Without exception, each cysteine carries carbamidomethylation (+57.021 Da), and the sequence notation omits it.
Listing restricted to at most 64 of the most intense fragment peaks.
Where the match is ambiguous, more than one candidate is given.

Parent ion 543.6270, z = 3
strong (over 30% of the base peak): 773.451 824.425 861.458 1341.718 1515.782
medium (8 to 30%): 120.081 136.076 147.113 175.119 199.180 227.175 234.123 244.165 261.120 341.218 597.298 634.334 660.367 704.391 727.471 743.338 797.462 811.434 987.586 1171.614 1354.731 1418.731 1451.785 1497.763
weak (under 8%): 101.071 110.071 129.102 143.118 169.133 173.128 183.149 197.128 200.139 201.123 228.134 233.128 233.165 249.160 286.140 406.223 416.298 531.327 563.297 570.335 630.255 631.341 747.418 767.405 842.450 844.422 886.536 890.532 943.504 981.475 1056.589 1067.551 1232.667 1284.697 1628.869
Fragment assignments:
imm Q: 101.071
y1: 175.119
a2: 183.149
y3-NH3^2+: 200.139
y3: 416.298
y4: 531.327
int. PGEAM[Oxidation]Q: 630.255
y5: 660.367
b7: 743.338
y6: 773.451
y7: 886.536
y10: 1232.667
y12-CH4SO: 1354.731
y12: 1418.731
y13-CH4SO: 1451.785
y13-H2O: 1497.763
y13: 1515.782
precursor: 1628.869
Matches: {"LPGEAM[Oxidation]QILEDKIR": "very high, 99%"}
Chemical formula: C70H121N19O23S; Backbone bonds with an ion: 9 of 13; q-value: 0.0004; Observed mass: 1627.859 Da; Residues whose order the peaks leave open: G3-E4, A5-Q7, K12-I13

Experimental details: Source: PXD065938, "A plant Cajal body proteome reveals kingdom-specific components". Taxon: Nicotiana benthamiana. The sample: material: leaf nuclear fractions and isolated Cajal bodies; extract: fluorescence-activated sorted nuclei and particles, crosslink reversed; method: label-free, Orbitrap Exploris 480, top20 HCD; pooled peak list. Protease used: trypsin. The peak lists were processed by MaxQuant, which moves fragments of known charge to their 1+ m/z.